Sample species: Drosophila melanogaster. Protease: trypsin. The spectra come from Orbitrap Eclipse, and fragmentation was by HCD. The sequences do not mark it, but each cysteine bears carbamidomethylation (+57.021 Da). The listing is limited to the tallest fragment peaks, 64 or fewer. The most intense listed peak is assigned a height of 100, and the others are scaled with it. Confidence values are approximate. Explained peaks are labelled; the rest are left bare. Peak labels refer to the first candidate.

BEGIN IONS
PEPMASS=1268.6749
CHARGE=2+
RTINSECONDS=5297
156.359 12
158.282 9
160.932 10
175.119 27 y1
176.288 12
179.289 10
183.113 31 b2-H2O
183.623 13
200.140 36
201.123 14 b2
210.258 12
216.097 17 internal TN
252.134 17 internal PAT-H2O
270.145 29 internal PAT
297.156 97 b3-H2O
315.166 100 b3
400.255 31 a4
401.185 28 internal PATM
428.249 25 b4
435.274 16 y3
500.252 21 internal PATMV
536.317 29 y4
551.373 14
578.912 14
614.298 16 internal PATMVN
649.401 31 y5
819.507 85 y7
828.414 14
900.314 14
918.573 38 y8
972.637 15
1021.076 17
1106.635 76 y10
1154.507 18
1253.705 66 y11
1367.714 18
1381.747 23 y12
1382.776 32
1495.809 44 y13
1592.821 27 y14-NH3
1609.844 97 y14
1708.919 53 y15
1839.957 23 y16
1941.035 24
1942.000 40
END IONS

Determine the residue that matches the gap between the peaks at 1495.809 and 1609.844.
Gap of 114.035 observed, consistent with residue mass 114.043 for asparagine (N).

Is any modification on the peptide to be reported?
No modification to report.

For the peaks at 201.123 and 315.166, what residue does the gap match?
Subtraction gives 114.043, which matches the residue mass of asparagine (N) (114.043).

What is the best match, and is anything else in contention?
VTNIPATMVNNQFGMVGLLTFIR (confidence 0.99)

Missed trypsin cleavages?
Count: 0.

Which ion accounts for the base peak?
Ion b3 is the peak at m/z 315.166: the first 3 residues (VTN), charge 1+.

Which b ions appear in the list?
b2, b3 and b4.

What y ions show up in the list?
y1, y3, y4, y5, y7, y8, y10, y11, y12, y13, y14, y15 and y16.